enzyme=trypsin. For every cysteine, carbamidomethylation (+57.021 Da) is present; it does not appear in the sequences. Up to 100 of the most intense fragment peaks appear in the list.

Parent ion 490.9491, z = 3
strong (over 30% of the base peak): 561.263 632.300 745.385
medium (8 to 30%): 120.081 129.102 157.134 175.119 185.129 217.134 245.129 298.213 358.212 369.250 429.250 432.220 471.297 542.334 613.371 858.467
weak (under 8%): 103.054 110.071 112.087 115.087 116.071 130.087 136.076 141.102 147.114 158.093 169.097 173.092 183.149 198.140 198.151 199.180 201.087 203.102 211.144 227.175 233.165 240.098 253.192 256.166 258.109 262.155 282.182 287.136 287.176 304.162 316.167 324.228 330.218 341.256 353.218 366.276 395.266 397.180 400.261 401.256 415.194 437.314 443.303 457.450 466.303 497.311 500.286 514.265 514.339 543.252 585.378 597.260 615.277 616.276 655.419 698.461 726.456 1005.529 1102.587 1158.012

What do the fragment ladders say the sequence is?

The precursor at m/z 490.9491 with charge 3+ has a neutral mass of 1469.825 Da.

y series | from C-terminus | start H2O + H+ (19.018):
y1 175.119: +156.101 = R
y2 304.162: +129.043 = E
y3 432.220: +128.058 = Q
y4 561.263: +129.043 = E
y5 632.300: +71.037 = A
y6 745.385: +113.085 = L/I
y7 858.467: +113.082 = L/I
y8 1005.529: +147.062 = F
y9 1102.587: +97.058 = P
How far from the last y ion to MH+? 368.25 = an unread stretch

b series (read from the N-terminus; start 1.007, a proton):
b2 185.129: +184.122 = a gap (could be A + L/I, in either order)
b3 298.213: +113.084 = L/I
b4 369.250: +71.037 = A
b5 466.303: +97.053 = P
b6 613.371: +147.068 = F
b7 726.456: +113.085 = L/I

These singly charged ions give only part of the sequence: [gap 184.122]LAPFLLAEQER. Any L could be I.

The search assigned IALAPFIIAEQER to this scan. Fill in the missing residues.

184.122 Da is IA, whose residues add up to 184.121.
Whole peptide: calculated 1469.824 Da, measured 1469.825.

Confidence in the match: confident, 99%
Peak identities: 175.12 = y1 | 304.16 = y2 | 432.22 = y3 | 561.26 = y4 | 632.30 = y5 | 745.39 = y6 | 858.47 = y7 | 1005.53 = y8 | 1102.59 = y9 | 185.13 = b2 | 298.21 = b3 | 369.25 = b4 | 466.30 = b5 | 613.37 = b6 | 726.46 = b7 | 158.09 = y1-NH3 | 287.14 = y2-NH3 | 415.19 = y3-NH3 | 543.25 = y4-H2O | 615.28 = y5-NH3 | 157.13 = a2 | 341.26 = a4 | 585.38 = a6 | 698.46 = a7 | 141.10 = int(AP-CO) | 169.10 = int(AP) | 173.09 = int(AE-CO) | 199.18 = int(II-CO) | 201.09 = int(AE) | 217.13 = int(PF-CO) | 227.18 = int(II) | 240.10 = int(EQ-H2O) | 245.13 = int(PF) | 256.17 = int(ALA) | 258.11 = int(EQ) | 282.18 = int(LAP) | 316.17 = int(APF) | 353.22 = int(ALAP) | 358.21 = int(PFI) | 429.25 = int(LAPF) | 471.30 = int(PFII) | 542.33 = int(PFIIA) | 112.09 = immonium R-NH3 | 120.08 = immonium F